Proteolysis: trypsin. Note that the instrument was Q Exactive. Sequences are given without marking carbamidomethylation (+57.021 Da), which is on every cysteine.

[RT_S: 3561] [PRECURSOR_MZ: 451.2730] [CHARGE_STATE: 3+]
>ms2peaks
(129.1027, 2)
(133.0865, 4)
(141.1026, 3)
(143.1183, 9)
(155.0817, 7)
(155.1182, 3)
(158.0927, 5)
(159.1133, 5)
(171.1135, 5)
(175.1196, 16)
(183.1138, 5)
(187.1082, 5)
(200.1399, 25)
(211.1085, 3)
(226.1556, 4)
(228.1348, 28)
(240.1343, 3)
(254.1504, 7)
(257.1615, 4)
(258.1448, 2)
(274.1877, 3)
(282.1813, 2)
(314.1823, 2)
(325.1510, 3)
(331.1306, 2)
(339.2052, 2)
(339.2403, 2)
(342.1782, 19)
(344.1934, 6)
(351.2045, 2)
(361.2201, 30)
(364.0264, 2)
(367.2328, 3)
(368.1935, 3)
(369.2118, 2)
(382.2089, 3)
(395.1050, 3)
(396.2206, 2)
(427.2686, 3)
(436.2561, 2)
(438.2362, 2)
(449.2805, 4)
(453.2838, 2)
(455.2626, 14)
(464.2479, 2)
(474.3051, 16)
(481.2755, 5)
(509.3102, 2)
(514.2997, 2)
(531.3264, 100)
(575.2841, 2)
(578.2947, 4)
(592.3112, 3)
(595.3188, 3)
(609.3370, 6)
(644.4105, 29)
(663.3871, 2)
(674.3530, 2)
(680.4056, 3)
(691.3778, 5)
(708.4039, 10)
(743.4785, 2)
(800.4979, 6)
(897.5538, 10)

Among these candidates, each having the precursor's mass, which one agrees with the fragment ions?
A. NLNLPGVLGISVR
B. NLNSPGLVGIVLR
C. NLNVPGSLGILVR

A fits best. Match counts for b and y ions: 15 for A, 3 for B and 5 for C.

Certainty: 99%
What each peak is:
175.1196  y1
274.1877  y2
361.2201  y3
474.3051  y4
531.3264  y5
644.4105  y6
743.4785  y7
800.4979  y8
897.5538  y9
449.2805  y9++
228.1348  b2
342.1782  b3
455.2626  b4
609.3370  b6
708.4039  b7
158.0927  y1-NH3
257.1615  y2-NH3
344.1934  y3-NH3
514.2997  y5-NH3
211.1085  b2-NH3
325.1510  b3-NH3
438.2362  b4-NH3
592.3112  b6-NH3
691.3778  b7-NH3
200.1399  a2
314.1823  a3
427.2686  a4
680.4056  a7
143.1183  int LG-CO
155.0817  int PG
159.1133  int SV-CO
171.1135  int LG
187.1082  int SV
240.1343  int GIS-H2O
254.1504  int PGV
258.1448  int GIS
367.2328  int LPGV
382.2089  int NLPG